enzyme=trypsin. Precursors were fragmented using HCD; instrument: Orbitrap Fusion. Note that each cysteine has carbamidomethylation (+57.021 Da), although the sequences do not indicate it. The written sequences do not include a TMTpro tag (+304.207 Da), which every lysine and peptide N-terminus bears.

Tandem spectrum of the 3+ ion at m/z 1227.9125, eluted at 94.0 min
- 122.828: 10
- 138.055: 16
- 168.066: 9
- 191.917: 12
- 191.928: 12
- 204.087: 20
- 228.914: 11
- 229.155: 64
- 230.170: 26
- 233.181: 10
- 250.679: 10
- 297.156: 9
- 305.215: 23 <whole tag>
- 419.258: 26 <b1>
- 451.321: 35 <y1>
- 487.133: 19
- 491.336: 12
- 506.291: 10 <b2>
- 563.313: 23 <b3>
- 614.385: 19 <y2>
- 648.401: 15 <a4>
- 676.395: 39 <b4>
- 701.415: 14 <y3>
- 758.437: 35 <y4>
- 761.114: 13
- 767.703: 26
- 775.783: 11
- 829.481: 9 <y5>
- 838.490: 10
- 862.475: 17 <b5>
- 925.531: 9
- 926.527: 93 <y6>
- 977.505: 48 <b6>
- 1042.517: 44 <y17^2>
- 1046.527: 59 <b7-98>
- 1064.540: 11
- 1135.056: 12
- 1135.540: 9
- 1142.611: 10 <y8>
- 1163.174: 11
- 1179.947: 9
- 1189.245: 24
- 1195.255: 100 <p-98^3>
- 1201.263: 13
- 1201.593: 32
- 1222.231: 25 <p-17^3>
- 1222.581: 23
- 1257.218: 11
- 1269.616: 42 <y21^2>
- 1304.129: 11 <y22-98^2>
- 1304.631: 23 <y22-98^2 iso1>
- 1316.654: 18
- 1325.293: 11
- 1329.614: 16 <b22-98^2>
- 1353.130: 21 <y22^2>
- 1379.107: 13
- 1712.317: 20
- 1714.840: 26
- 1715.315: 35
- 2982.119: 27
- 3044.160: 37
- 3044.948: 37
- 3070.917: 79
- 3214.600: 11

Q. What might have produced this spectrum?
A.
- NSGIWDS[Phospho]PELDRNPAEEASSSEPAGSYK (confidence 0.98)